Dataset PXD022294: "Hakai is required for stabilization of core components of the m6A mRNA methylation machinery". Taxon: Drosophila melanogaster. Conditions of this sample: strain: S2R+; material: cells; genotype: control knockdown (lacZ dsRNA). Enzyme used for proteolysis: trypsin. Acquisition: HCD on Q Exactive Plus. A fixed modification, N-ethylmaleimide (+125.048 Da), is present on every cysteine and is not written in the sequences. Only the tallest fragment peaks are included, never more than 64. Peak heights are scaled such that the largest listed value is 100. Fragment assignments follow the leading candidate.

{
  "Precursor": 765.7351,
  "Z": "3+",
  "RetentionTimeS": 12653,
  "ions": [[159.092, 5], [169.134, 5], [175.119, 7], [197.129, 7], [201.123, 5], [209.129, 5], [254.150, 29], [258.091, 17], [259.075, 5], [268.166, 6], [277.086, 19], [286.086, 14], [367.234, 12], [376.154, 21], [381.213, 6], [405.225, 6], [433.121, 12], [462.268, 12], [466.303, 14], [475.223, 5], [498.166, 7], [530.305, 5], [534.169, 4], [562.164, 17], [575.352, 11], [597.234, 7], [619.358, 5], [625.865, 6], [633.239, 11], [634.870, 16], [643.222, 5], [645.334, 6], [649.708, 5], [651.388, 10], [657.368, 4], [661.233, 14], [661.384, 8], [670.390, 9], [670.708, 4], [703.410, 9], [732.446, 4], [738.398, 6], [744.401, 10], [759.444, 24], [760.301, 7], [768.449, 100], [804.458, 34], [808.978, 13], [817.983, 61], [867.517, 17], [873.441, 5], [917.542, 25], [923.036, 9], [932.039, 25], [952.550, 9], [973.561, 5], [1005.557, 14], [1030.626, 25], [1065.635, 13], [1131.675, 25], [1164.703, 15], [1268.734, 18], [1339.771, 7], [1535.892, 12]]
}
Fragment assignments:
mz,ion
175.119,y1 +R
462.268,y4 +SSI
575.352,y5 +I
703.410,y6 +Q
804.458,y7 +T
917.542,y8 +I
1030.626,y9 +L
1131.675,y10 +T
1268.734,y11 +H
634.870,y11^2
1339.771,y12 +A
670.390,y12^2
1535.892,y14 +PV
768.449,y14^2
817.983,y15^2 +V
867.517,y16^2 +V
932.039,y17^2 +E
1005.557,y18^2 +M[+15.9949]
670.708,y18^3
286.086,b2 +GC
433.121,b3 +M[+15.9949]
562.164,b4 +E
661.233,b5 +V
760.301,b6 +V
625.865,y11-H2O^2
661.384,y12-H2O^2
759.444,y14-H2O^2
808.978,y15-H2O^2
923.036,y17-H2O^2
973.561,y18-CH4SO^2
498.166,b4-CH4SO
597.234,b5-CH4SO
643.222,b5-H2O
258.091,a2
534.169,a4
633.239,a5
744.401,precursor-CH4SO^3
169.134,internal-VP-CO
197.129,internal-VP
201.123,internal-IS
259.075,internal-M[+15.9949]E-H2O
268.166,internal-PVA
277.086,internal-M[+15.9949]E
367.234,internal-VPVA
376.154,internal-M[+15.9949]EV
405.225,internal-PVAH
475.223,internal-M[+15.9949]EVV
619.358,internal-PVAHTL
ID: GCM[+15.9949]EVVPVAHTLITQISSIR - very strong
PTMs: oxidation on M3 | Molecular formula: C99H167N27O31S2 | Calculated monoisotopic mass: 2294.1763 Da | Error: +3.1 ppm | Matched intensity: 84% | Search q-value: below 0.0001